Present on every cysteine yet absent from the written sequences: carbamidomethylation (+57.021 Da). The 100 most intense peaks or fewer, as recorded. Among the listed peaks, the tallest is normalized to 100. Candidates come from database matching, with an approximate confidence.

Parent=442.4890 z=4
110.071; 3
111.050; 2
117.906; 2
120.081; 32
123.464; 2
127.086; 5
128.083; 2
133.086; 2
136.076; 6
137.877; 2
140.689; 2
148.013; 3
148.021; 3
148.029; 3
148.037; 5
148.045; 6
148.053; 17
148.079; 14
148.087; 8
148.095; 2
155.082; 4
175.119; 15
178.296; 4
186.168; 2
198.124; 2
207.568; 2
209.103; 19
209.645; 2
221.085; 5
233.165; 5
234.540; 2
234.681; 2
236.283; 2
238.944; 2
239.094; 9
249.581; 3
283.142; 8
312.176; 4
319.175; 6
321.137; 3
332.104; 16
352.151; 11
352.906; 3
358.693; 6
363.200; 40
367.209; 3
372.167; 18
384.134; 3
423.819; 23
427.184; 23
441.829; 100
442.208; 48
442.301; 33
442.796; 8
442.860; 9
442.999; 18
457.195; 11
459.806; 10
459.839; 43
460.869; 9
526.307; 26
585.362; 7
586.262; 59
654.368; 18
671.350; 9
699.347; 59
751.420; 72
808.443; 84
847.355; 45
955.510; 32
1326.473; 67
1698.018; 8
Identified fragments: 175.119 is y1 +R; 312.176 is y2 +H; 526.307 is y4 +TL; 654.368 is y5 +Q; 751.420 is y6 +P; 808.443 is y7 +G; 955.510 is y8 +F; 319.175 is y8^3; 209.103 is b2 +AH; 372.167 is b3 +Y; 586.262 is b5 +VD; 699.347 is b6 +I; 148.079 is y2-17^2; 367.209 is y6-18^2; 671.350 is a6; 127.086 is internal GP-28; 155.082 is internal GP; 283.142 is internal GPQ; 110.071 is immonium H; 120.081 is immonium F; 136.076 is immonium Y
Peptide call: AHYVDIIFGPQTLHR (prob. 99%)
Modifications: none; Monoisotopic mass: 1765.9264 Da; Explained intensity: 44%; Cleavages seen: 11 of 14; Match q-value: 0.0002; Measured neutral mass: 1765.927 Da; Order taken from the database: A1-H2, V4-D5, T12-L13

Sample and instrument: The digesting enzyme was trypsin. Source instrument: Orbitrap Fusion Lumos. Processing: isotope clusters collapsed and converted to charge 1; other peaks left as measured.